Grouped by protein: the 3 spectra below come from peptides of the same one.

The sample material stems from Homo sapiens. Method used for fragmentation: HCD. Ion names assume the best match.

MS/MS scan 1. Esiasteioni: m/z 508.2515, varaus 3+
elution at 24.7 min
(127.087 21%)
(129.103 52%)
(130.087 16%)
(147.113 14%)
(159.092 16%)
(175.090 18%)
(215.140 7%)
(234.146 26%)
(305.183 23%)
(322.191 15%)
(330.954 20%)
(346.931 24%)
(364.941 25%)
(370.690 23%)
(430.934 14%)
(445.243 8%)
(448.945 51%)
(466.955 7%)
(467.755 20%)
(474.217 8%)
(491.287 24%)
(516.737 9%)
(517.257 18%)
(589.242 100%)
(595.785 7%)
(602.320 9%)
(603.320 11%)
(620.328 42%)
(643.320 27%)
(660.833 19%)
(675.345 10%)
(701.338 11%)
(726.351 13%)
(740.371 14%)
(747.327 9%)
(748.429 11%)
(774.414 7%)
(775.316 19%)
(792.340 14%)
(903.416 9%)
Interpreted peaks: 147.11 = y1, 234.15 = y2, 305.18 = y3, 491.29 = y5, 620.33 = y6, 748.43 = y7, 467.76 = y8^2, 603.32 = y10^2, 660.83 = y11^2, 726.35 = y12^2, 474.22 = b4, 589.24 = b5, 775.32 = b6, 903.42 = b7, 516.74 = b8^2, 129.10 = y1-H2O, 130.09 = y1-NH3, 602.32 = y6-H2O, 175.09 = a2, 747.33 = a6, 159.09 = imm. W
Peptide: AMDRDWKESVASK
Est. probability: 0.99
Alternative assignments: none in contention

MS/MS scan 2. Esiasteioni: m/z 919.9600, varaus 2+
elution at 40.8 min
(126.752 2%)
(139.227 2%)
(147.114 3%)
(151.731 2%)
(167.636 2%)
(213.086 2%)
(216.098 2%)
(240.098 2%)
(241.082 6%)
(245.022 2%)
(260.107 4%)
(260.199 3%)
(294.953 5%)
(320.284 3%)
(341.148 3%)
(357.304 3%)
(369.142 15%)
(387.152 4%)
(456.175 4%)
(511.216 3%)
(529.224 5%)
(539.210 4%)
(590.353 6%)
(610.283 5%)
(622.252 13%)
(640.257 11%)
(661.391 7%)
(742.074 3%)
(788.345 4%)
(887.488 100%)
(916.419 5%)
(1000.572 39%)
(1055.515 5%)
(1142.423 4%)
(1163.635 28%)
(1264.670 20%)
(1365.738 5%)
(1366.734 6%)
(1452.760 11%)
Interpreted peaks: 147.11 = y1, 260.20 = y2, 590.35 = y6, 661.39 = y7, 887.49 = y9, 1000.57 = y10, 1163.64 = y11, 1264.67 = y12, 1365.74 = y13, 1452.76 = y14, 387.15 = b3, 241.08 = b2-H2O, 369.14 = b3-H2O, 456.18 = b4-H2O, 216.10 = internal QS, 529.22 = internal PEASGS, 1366.73 = y13+i
Peptide: EEQSTTYLPEASGSVLK
Est. probability: 0.99
Alternative assignments: none in contention

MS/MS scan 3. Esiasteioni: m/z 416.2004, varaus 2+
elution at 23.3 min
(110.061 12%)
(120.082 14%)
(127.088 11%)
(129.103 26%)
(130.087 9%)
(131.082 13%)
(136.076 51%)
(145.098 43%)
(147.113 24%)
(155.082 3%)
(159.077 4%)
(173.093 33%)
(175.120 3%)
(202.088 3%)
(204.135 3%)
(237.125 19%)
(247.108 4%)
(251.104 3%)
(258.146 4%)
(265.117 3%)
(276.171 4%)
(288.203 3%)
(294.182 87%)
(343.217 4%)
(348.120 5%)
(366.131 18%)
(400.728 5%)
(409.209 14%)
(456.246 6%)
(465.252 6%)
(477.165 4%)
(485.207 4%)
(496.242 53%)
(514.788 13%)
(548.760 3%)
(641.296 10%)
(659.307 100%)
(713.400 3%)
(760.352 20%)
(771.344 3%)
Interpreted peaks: 147.11 = y1, 294.18 = y2, 409.21 = y3, 496.24 = y4, 659.31 = y5, 760.35 = y6, 173.09 = b2, 129.10 = y1-H2O, 130.09 = y1-NH3, 276.17 = y2-H2O, 641.30 = y5-H2O, 155.08 = b2-H2O, 145.10 = a2, 237.13 = internal TY-CO, 247.11 = internal TY-H2O, 251.10 = internal YS, 265.12 = internal TY, 348.12 = internal YSD-H2O, 366.13 = internal YSD, 120.08 = imm. F, 136.08 = imm. Y
Peptide: ATYSDFK
Est. probability: 0.99
Alternative assignments: none in contention

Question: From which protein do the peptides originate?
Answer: Cell division cycle protein 20 homolog B (CDC20B, Q86Y33).

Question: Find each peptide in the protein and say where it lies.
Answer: ATYSDFK (49-55), EEQSTTYLPEASGSVLK (92-108), AMDRDWKESVASK (148-160).

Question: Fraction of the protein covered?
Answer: The peptides cover 37 of the 519 residues, i.e. 7%.